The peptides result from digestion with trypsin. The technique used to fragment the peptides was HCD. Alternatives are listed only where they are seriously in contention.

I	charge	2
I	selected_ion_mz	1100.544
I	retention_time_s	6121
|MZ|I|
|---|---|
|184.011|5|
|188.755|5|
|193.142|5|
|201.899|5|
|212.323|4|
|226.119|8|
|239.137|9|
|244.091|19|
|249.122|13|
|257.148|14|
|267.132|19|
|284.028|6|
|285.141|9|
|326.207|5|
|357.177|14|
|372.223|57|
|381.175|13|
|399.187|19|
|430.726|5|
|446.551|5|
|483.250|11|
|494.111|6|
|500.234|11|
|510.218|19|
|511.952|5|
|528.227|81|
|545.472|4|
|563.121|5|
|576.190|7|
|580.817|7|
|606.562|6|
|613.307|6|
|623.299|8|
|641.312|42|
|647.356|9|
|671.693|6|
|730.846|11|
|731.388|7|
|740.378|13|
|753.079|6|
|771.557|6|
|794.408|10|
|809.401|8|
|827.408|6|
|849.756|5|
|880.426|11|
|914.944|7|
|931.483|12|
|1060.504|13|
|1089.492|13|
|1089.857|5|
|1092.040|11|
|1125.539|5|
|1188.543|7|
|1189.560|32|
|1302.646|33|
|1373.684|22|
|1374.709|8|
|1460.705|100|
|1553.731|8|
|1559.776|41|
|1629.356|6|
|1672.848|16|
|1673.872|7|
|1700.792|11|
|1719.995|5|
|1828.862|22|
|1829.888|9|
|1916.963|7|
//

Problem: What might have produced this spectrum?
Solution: (ac)-ELNELVSAIEEHFFQPQK (near certain)

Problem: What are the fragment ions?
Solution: int QP = 226.119 | int NE = 244.091 | a2 = 257.148 | b2-H2O = 267.132 | b2 = 285.141 | int LNE = 357.177 | y3 = 372.223 | b3-H2O = 381.175 | b3 = 399.187 | y4-NH3 = 483.250 | a4 = 500.234 | b4-H2O = 510.218 | b4 = 528.227 | b5-H2O = 623.299 | b5 = 641.312 | y5 = 647.356 | y12^2 = 730.846 | b6 = 740.378 | y6 = 794.408 | b7-H2O = 809.401 | b7 = 827.408 | b8-H2O = 880.426 | b15^2 = 914.944 | y7 = 931.483 | y8 = 1060.504 | precursor-NH3^2 = 1092.040 | y9 = 1189.560 | y10 = 1302.646 | y11 = 1373.684 | y12 = 1460.705 | b13 = 1553.731 | y13 = 1559.776 | y14 = 1672.848 | b14 = 1700.792 | b15 = 1828.862

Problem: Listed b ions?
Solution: b2, b3, b4, b5, b6, b7, b13, b14 and b15.

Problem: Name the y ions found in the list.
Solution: y3, y5, y6, y7, y8, y9, y10, y11, y12, y13 and y14.